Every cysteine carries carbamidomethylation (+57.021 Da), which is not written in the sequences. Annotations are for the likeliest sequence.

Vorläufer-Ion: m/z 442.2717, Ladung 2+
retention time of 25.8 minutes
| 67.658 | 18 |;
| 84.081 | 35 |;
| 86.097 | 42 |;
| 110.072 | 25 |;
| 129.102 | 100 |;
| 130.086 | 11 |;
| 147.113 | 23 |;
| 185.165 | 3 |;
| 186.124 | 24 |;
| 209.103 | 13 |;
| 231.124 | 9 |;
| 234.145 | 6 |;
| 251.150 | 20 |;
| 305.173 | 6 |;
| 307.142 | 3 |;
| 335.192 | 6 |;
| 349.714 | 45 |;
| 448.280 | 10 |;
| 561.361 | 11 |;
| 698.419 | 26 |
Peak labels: 147.113: y1 +K, 234.145: y2 +S, 335.192: y3 +T, 448.280: y4 +I, 561.361: y5 +I, 698.419: y6 +H, 349.714: y6++, 186.124: b2 +GK, 129.102: y1-H2O, 130.086: y1-NH3, 305.173: b3-H2O, 251.150: int(HI), 84.081: immonium K-NH3, 86.097: immonium L/I, 110.072: immonium H
Rank 1: GKHIITSK (confidence 0.50); else GKHLITSK (confidence 0.50)
Leucine and isoleucine cannot be told apart here.
Precursor neutral mass: 882.529 Da

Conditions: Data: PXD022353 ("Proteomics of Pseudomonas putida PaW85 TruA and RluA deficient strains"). The material is from Pseudomonas putida KT2440. Experimental condition: strain: PaW85 (KT2440 isogenic); material: whole cells; genotype: wild type; medium: M9 glucose + casamino acids; time: mid-log phase. The proteins had been digested by trypsin. Measurements were performed with LTQ Orbitrap XL as the instrument.